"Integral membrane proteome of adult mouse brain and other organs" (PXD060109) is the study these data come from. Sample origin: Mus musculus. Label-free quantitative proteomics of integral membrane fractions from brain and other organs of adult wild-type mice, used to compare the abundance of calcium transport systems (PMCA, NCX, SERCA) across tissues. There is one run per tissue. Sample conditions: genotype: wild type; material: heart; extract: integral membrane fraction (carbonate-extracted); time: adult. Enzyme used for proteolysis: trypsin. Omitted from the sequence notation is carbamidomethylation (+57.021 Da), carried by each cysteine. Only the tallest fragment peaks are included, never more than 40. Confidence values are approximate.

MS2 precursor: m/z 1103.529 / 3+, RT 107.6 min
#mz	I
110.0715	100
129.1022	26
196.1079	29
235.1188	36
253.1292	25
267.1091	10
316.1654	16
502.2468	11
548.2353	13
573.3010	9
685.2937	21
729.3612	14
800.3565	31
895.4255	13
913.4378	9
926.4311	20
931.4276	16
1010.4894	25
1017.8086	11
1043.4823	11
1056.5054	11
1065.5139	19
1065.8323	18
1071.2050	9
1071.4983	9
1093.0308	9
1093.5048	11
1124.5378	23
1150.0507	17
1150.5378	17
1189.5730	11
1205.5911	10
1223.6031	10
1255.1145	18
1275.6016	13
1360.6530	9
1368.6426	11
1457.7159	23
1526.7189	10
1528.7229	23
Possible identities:
1. T[Formyl]KPFAWGDGNHTLFHNPHVNPLPTGYEHP: long shot, 15%
2. [Formyl]-TKPFAWGDGNHTLFHNPHVNPLPTGYEHP: long shot, 10%
3. TK[Formyl]PFAWGDGNHTLFHNPHVNPLPTGYEHP: long shot, 5%
4. anything else: likely, 70%
Annotation (first sequence):
H immonium	110.0715
y2-H2O	235.1188
y2	253.1292
internal EH	267.1091
internal PFA	316.1654
internal PFAW	502.2468
internal PTGYE	548.2353
b5	573.3010
y6-H2O	685.2937
y13²⁺	729.3612
y7	800.3565
y8-H2O	895.4255
y8	913.4378
b16²⁺	926.4311
b8	931.4276
y9	1010.4894
y27³⁺	1017.8086
b18²⁺	1043.4823
b19²⁺	1093.0308
y10	1124.5378
b20²⁺	1150.0507
y21²⁺	1189.5730
y11-H2O	1205.5911
y11	1223.6031
b22²⁺	1255.1145
y23²⁺	1275.6016
y12	1360.6530
y24²⁺	1368.6426
y13	1457.7159
b27²⁺	1528.7229